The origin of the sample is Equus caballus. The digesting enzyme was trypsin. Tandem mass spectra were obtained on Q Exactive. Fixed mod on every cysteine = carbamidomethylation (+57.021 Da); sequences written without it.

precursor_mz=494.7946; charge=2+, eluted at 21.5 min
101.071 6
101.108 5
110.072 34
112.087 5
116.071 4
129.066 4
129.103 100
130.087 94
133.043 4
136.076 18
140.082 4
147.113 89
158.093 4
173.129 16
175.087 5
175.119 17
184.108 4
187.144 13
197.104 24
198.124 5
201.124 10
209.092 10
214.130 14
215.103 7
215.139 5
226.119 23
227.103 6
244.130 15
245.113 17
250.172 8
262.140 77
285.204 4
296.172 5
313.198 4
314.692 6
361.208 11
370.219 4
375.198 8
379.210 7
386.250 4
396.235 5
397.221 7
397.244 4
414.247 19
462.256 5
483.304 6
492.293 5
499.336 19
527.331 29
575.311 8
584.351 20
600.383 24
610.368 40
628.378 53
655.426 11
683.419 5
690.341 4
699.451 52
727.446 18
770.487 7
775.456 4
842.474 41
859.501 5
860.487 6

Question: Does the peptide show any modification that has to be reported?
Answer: No, nothing to report.

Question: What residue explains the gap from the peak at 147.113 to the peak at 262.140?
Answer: Observed difference: 115.027. Matching residue: aspartate (D). Residue mass: 115.027.

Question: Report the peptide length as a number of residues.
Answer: 9 residues long.

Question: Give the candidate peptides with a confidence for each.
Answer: GRVTITVDK
Conf.: 99%

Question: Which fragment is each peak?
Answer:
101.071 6 ?
101.108 5 imm(K)
110.072 34 ?
112.087 5 imm(R-NH3)
116.071 4 ?
129.066 4 ?
129.103 100 y1-H2O
130.087 94 y1-NH3
133.043 4 ?
136.076 18 ?
140.082 4 ?
147.113 89 y1
158.093 4 ?
173.129 16 internal VT-CO
175.087 5 ?
175.119 17 ?
184.108 4 ?
187.144 13 internal TI-CO
197.104 24 b2-NH3
198.124 5 ?
201.124 10 internal VT
209.092 10 ?
214.130 14 b2
215.103 7 internal VD
215.139 5 internal TI
226.119 23 ?
227.103 6 ?
244.130 15 y2-H2O
245.113 17 y2-NH3
250.172 8 ?
262.140 77 y2
285.204 4 a3
296.172 5 b3-NH3
313.198 4 b3
314.692 6 b6^2
361.208 11 y3
370.219 4 ?
375.198 8 ?
379.210 7 ?
386.250 4 a4
396.235 5 b4-H2O
397.221 7 b4-NH3
397.244 4 ?
414.247 19 b4
462.256 5 y4
483.304 6 ?
492.293 5 ?
499.336 19 a5
527.331 29 b5
575.311 8 ?
584.351 20 ?
600.383 24 a6
610.368 40 b6-H2O
628.378 53 b6
655.426 11 ?
683.419 5 ?
690.341 4 ?
699.451 52 a7
727.446 18 b7
770.487 7 ?
775.456 4 y7
842.474 41 b8
859.501 5 ?
860.487 6 ?

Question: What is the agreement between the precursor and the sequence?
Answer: Expected m/z 494.7929; deviation +3.4 ppm.

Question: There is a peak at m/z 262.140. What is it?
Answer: At m/z 262.140: y2, corresponding to the last 2 residues (DK), charge 1+.

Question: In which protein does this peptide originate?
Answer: Ig-like domain-containing protein (A0A3Q2H306), residues 66 to 74.